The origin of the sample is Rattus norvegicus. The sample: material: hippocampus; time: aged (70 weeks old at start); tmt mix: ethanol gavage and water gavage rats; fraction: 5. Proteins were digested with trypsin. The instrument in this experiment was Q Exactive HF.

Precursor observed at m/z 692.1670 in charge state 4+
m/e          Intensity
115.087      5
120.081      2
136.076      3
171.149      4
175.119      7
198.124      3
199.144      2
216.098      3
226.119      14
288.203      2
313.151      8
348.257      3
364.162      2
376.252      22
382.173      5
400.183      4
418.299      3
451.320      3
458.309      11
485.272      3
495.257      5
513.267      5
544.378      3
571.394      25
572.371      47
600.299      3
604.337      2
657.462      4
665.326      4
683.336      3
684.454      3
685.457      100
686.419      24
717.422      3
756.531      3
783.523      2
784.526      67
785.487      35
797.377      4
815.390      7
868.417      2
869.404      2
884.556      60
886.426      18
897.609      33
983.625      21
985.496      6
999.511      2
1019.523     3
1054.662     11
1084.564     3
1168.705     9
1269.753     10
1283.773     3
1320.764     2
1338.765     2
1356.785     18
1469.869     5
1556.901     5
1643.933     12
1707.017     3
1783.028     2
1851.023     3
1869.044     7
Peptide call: (tmtpro)-APVIVIPQSSLSTNAVVVDLGLIR - 0.99
Calculated mass: 2764.6387 Da; Precursor error: +0.1 ppm; Backbone bonds with an ion: 20 of 23; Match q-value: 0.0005; Protein match: Vacuolar protein sorting 13 homolog C (Vps13c, A0A8I5ZMR7); Location: 1222-1245; Organism: Rattus norvegicus; Measured neutral mass: 2764.639 Da; Residues whose order the peaks leave open: P2-V3, P7-Q8, G21-L22
Peaks accounted for: 171.149 [VV-CO internal] | 175.119 [y1] | 198.124 [PQ-CO internal] | 199.144 [VV internal] | 216.098 [QS internal] | 226.119 [PQ internal] | 288.203 [y2] | 313.151 [PQS internal] | 348.257 [a1] | 376.252 [b1] | 400.183 [PQSS internal] | 458.309 [y4] | 513.267 [PQSSL internal] | 544.378 [a3] | 571.394 [y5] | 572.371 [b3] | 600.299 [PQSSLS internal] | 657.462 [a4] | 685.457 [b4] | 686.419 [y6] | 756.531 [a5] | 784.526 [b5] | 785.487 [y7] | 884.556 [y8] | 897.609 [b6] | 983.625 [y9] | 1054.662 [y10] | 1168.705 [y11] | 1269.753 [y12] | 1338.765 [y13-H2O] | 1356.785 [y13] | 1469.869 [y14] | 1556.901 [y15] | 1643.933 [y16] | 1783.028 [b15] | 1851.023 [y18-H2O] | 1869.044 [y18]